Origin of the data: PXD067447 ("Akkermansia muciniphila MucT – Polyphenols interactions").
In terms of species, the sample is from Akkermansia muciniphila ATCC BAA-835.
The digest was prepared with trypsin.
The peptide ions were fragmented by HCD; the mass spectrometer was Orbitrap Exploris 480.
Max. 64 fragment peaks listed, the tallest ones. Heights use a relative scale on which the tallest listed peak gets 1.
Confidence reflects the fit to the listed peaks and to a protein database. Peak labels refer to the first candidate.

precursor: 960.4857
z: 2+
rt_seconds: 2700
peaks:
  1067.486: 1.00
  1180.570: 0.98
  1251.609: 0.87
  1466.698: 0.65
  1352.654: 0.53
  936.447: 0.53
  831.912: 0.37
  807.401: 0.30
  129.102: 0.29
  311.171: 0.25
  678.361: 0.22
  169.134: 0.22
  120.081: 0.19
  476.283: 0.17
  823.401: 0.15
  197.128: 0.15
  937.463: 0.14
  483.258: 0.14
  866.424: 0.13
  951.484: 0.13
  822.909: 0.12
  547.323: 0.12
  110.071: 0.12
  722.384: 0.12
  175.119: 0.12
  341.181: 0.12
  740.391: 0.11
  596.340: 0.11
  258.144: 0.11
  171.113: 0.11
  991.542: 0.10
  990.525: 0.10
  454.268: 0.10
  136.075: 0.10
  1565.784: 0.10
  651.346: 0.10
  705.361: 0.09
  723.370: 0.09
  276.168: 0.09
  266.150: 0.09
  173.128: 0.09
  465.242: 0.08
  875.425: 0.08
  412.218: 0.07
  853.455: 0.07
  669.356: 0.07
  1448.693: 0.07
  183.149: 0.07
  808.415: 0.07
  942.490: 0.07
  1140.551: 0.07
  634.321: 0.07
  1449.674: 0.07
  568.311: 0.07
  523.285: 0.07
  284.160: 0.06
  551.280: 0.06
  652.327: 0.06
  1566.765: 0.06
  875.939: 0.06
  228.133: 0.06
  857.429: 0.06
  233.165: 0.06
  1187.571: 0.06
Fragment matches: 169.134 is internal-PV-CO, 171.113 is b2, 175.119 is y1, 197.128 is internal-PV, 258.144 is b3, 266.150 is internal-SPV-H2O, 276.168 is y2, 284.160 is internal-SPV, 311.171 is internal-PVN, 341.181 is internal-GSPV, 412.218 is internal-PVNT, 454.268 is b5, 476.283 is y4, 483.258 is internal-PVNTA, 547.323 is y5, 551.280 is b6-NH3, 568.311 is b6, 596.340 is internal-PVNTAL, 651.346 is b7-H2O, 652.327 is b7-NH3, 669.356 is b7, 678.361 is y6, 722.384 is b8-H2O, 723.370 is b8-NH3, 740.391 is b8, 807.401 is y7, 822.909 is y15-H2O++, 823.401 is y15-NH3++, 831.912 is y15++, 866.424 is y16-H2O++, 875.425 is y16++, 936.447 is y8, 951.484 is precursor-H2O++, 1067.486 is y9, 1180.570 is y10, 1251.609 is y11, 1352.654 is y12, 1448.693 is y13-H2O, 1449.674 is y13-NH3, 1466.698 is y13
Rank 1: IGSPVNTALMEEMASITR (0.99)
Error: +4.0 ppm
Share of listed intensity explained: 80%
Bond coverage: 14 of 17
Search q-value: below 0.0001
Source protein: VWFA domain-containing protein (Amuc_0136, B2ULT6)
Taxon: Akkermansia muciniphila
Measured neutral mass: 1918.957 Da